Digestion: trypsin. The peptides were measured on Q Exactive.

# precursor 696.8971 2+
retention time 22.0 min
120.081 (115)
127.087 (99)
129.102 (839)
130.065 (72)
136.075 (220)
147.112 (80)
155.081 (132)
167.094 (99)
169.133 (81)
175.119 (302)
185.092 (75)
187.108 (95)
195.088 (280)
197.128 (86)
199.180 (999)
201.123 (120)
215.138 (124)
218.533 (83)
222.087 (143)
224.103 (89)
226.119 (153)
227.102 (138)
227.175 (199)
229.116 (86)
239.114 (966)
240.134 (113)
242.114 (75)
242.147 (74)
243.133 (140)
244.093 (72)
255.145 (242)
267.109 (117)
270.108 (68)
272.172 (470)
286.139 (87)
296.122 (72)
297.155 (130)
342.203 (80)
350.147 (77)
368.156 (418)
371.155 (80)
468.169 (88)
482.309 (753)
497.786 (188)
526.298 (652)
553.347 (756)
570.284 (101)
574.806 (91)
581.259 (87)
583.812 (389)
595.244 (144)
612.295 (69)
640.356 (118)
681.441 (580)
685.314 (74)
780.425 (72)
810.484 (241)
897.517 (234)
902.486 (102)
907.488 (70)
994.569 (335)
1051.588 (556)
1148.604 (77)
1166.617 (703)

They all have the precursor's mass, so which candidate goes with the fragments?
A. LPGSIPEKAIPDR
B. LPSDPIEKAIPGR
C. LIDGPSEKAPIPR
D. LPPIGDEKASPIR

C
Counting the matched b and y ions gives 2 for A, 2 for B, 16 for C and 2 for D.

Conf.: near certain
Ion assignments: {"127.087": "int GP-28", "155.081": "int GP", "175.119": "y1", "185.092": "int PS", "199.180": "a2", "201.123": "int ID-28", "224.103": "int GPS-18", "227.175": "b2", "229.116": "int ID", "242.114": "int GPS", "255.145": "y2-17", "270.108": "int DGP", "272.172": "y2", "286.139": "int IDG", "342.203": "b3", "371.155": "int GPSE", "482.309": "y4", "497.786": "y9^2+", "526.298": "y10^2+", "553.347": "y5", "574.806": "y11-18^2+", "583.812": "y11^2+", "640.356": "y12^2+", "681.441": "y6", "810.484": "y7", "897.517": "y8", "994.569": "y9", "1051.588": "y10", "1148.604": "y11-18", "1166.617": "y11"}